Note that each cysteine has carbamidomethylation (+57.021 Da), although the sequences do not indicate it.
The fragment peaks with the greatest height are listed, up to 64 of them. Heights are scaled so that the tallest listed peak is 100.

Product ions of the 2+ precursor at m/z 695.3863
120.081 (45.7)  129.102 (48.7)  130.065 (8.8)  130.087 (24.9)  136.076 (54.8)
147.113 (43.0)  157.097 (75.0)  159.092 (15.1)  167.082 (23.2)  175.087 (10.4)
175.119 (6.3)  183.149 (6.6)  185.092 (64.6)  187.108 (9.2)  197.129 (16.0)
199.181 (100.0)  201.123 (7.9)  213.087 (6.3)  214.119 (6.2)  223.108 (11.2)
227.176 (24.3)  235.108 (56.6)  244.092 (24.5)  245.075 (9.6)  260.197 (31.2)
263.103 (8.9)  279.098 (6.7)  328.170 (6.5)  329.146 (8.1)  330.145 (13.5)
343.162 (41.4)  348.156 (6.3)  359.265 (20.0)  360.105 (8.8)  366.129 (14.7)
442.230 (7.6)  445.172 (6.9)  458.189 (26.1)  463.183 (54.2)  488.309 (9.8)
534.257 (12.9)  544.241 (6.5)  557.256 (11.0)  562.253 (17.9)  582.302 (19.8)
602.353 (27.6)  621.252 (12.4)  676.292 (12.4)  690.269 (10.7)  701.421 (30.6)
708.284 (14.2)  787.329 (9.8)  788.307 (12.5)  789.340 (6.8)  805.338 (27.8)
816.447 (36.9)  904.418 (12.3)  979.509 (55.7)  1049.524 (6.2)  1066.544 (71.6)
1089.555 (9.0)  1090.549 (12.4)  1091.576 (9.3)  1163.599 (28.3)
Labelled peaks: 147.11 is y1, 260.20 is y2, 359.27 is y3, 488.31 is y4, 602.35 is y5, 701.42 is y6, 816.45 is y7, 979.51 is y8, 1066.54 is y9, 1163.60 is y10, 582.30 is y10^2, 227.18 is b2, 129.10 is y1-18, 130.09 is y1-17, 1049.52 is y9-17, 199.18 is a2, 157.10 is internal PS-28, 167.08 is internal PS-18, 185.09 is internal PS, 214.12 is internal VN, 244.09 is internal NE, 279.10 is internal YD, 329.15 is internal DVN, 330.15 is internal PSY-18, 343.16 is internal VNE, 348.16 is internal PSY, 366.13 is internal SYD, 442.23 is internal VNEV, 458.19 is internal DVNE, 463.18 is internal PSYD, 562.25 is internal PSYDV, 676.29 is internal PSYDVN, 136.08 is immonium Y
First choice: ILPSYDVNEVLK
Est. probability: 0.99
Could also be: none found
Modifications: none | Calculated mass: 1388.7551 Da | Error: +2.1 ppm | Explained intensity: 72% | Bond coverage: 10 of 11 | Source protein: Peptidase, M20/M25/M40 family (TDE_0068, Q73RM0) | Residues: 288-299 | Precursor neutral mass: 1388.758 Da | Order taken from the database: none

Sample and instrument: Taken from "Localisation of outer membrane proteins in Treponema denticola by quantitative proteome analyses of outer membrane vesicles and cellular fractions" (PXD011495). Sample: Treponema denticola ATCC 35405. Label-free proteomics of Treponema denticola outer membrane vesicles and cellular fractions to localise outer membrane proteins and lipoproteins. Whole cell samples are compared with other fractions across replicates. Experimental condition: strain: ATCC 35405. Enzyme used for proteolysis: trypsin. Measured on Q Exactive (HCD).